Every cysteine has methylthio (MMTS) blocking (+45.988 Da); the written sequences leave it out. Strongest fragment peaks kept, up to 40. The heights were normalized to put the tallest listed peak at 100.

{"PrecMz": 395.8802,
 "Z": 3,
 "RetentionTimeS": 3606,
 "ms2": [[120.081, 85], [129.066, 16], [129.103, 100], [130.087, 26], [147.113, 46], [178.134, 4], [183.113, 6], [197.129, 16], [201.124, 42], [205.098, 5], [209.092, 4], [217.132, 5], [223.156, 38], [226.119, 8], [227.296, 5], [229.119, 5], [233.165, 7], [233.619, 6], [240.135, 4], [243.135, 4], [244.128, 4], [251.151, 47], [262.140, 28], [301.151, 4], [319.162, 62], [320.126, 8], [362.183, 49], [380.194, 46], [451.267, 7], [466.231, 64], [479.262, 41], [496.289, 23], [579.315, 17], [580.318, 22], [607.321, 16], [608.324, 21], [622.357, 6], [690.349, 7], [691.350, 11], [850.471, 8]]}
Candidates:
- HIEVQIFGDK (almost certain, 99%)
Modifications: none
Calculated monoisotopic mass: 1184.6190 Da
Precursor mass error: -0.2 ppm
Explained intensity: 82%
Cleavages seen: 8 of 9
Order not fixed by the main ion series: H1-I2
Peak labels:
mz,ion
120.081,immonium F
129.103,y(1)-18
130.087,y(1)-17
147.113,y(1)
201.124,EV-28 internal
205.098,FG internal
223.156,a(2)
229.119,EV internal
233.619,y(4)^2
240.135,b(4)^2
243.135,IE internal
244.128,y(2)-18
251.151,b(2)
262.140,y(2)
301.151,y(3)-18
319.162,y(3)
320.126,FGD internal
362.183,b(3)-18
380.194,b(3)
451.267,a(4)
466.231,y(4)
479.262,b(4)
579.315,y(5)
607.321,b(5)
690.349,y(6)-17

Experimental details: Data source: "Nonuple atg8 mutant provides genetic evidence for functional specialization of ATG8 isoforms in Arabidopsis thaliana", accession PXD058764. Biological source: Arabidopsis thaliana. Conditions of this sample: strain: Col-0; material: seedlings, 7-day-old; extract: streptavidin pull-down of biotinylated proteins, on-bead trypsin digest. The proteins underwent trypsin digestion. These are HCD spectra acquired on Orbitrap Exploris 480.